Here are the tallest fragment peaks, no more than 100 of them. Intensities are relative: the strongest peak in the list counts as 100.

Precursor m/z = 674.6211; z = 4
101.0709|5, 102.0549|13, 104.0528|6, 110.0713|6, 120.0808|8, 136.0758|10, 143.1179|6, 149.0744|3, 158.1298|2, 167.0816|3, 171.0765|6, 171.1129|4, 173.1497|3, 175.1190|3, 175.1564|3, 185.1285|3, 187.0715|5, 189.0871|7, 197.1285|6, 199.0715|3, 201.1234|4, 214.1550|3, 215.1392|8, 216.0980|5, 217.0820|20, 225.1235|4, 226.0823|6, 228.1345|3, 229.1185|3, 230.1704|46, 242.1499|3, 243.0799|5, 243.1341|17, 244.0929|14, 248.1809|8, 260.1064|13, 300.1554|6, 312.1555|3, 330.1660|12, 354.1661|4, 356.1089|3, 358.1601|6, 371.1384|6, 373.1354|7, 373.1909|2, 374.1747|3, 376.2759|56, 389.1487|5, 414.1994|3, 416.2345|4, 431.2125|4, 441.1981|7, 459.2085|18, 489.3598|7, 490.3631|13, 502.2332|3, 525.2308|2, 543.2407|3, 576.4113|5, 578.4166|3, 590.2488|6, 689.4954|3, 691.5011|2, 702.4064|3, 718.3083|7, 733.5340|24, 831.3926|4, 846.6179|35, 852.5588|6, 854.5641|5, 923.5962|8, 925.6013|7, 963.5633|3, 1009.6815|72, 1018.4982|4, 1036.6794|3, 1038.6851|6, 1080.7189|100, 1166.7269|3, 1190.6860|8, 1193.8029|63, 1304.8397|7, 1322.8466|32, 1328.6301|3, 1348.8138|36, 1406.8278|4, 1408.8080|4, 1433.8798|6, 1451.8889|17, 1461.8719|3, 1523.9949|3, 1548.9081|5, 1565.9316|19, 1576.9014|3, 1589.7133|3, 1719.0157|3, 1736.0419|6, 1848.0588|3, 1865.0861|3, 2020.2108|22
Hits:
* TDLEMQIEGLNEELAYLK[TMT6plex]K[TMT6plex] (confidence 99%)
Mods: a TMT 6/10/11-plex tag on K18 and a TMT 6/10/11-plex tag on K19
Calculated monoisotopic mass: 2694.4556 Da
Mass error: -0.1 ppm
Bonds covered: 16 of 18
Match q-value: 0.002
Protein match: Keratin, type I cytoskeletal 15 (KRT15, P19012)
Precursor neutral mass: 2694.455 Da
Order not fixed by the main ion series: T1-D2, G9-L10
Labelled peaks:
101.07  imm Q
102.05  imm E
104.05  imm M
136.08  imm Y
143.12  internal-GL-CO
171.11  internal-GL
185.13  internal-LA
187.07  internal-EG
189.09  a2
199.07  b2-H2O
201.12  internal-DL-CO
214.16  internal-QI-CO
215.14  internal-LE-CO
216.10  internal-NE-CO
217.08  b2
225.12  internal-LE-H2O
226.08  internal-NE-H2O
228.13  internal-LN
229.12  internal-DL
230.17  whole tag
242.15  internal-QI
243.13  internal-LE
244.09  internal-NE
260.11  internal-MQ
300.16  internal-IEG
312.16  b3-H2O
330.17  b3
358.16  internal-DLE
371.14  internal-EMQ-H2O
373.14  internal-NEE
373.19  internal-MQI
374.17  internal-LEM
376.28  y1
389.15  internal-EMQ
414.20  internal-EGLN
431.21  a4
441.20  b4-H2O
459.21  b4
502.23  internal-LEMQ
590.25  b5
718.31  b6
733.53  y2
831.39  b7
846.62  y3
1009.68  y4
1080.72  y5
1193.80  y6
1304.84  y7-H2O
1322.85  y7
1433.88  y8-H2O
1451.89  y8
1548.91  y9-NH3
1565.93  y9
1719.02  y11-NH3
1736.04  y11
1848.06  y12-NH3
1865.09  y12

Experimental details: Biological source: Homo sapiens. The sample: material: esophageal biopsy; multiplexed: Barrett's esophagus, paired adjacent normal and non-Barrett's control biopsies. Digest: trypsin. Run on Q Exactive HF-X. Fragment m/z values are singly charged equivalents where a charge could be assigned, and as recorded otherwise.